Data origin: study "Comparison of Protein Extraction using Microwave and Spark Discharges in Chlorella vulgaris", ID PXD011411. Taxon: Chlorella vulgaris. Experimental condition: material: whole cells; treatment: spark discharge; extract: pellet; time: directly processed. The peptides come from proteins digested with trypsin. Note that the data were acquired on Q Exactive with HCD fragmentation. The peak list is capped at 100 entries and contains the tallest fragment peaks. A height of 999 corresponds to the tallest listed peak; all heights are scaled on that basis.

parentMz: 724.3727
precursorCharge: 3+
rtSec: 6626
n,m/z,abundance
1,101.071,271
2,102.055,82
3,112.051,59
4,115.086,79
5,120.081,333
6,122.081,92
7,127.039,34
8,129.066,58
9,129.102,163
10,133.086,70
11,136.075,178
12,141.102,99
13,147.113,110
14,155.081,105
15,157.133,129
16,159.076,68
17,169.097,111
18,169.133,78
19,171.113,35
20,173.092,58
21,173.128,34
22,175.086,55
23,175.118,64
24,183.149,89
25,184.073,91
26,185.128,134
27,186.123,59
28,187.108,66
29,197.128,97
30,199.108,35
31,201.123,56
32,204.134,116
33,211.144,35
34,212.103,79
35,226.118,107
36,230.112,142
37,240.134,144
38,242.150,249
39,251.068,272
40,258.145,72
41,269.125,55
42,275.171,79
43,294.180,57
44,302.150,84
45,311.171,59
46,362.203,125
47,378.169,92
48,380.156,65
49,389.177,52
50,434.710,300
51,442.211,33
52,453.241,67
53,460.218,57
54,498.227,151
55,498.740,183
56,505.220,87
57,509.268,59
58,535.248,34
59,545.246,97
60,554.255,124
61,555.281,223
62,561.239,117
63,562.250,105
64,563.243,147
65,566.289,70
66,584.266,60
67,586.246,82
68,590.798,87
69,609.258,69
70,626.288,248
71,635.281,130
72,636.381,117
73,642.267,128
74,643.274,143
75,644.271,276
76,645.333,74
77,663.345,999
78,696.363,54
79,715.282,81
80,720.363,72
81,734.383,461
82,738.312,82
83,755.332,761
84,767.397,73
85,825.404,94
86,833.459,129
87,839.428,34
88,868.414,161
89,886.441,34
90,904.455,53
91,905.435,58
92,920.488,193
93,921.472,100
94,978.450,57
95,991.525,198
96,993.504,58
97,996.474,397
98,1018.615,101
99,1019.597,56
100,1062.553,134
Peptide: (cam)-NPQTGAELQIAASVAPGFSAGK (prob. 55%)
Assigned peaks: 101.071 Imm-Q, 102.055 Imm-E, 120.081 Imm-F, 129.066 int(GA), 129.102 y1-H2O, 141.102 int(AP-CO), 147.113 y1, 155.081 int(PG), 157.133 int(IA-CO), 159.076 int(TG), 169.097 int(AP), 171.113 int(VA), 173.092 y4-NH3 2+, 185.128 int(IA), 186.123 y2-H2O, 187.108 y2-NH3, 204.134 y2, 212.103 int(QT-H2O), 226.118 int(PQ), 230.112 int(QT), 242.150 int(LQ), 258.145 y3-NH3, 269.125 b2, 275.171 y3, 302.150 int(PGF), 362.203 y4, 380.156 b3-NH3, 460.218 int(PGFSA), 498.227 b4, 509.268 y5, 566.289 y6, 584.266 int(PQTGAE), 609.258 b6-NH3, 626.288 b6, 645.333 y7-H2O, 663.345 y7, 734.383 y8, 738.312 b7-NH3, 755.332 b7, 833.459 y9, 868.414 b8, 920.488 y10, 991.525 y11, 996.474 b9, 1062.553 y12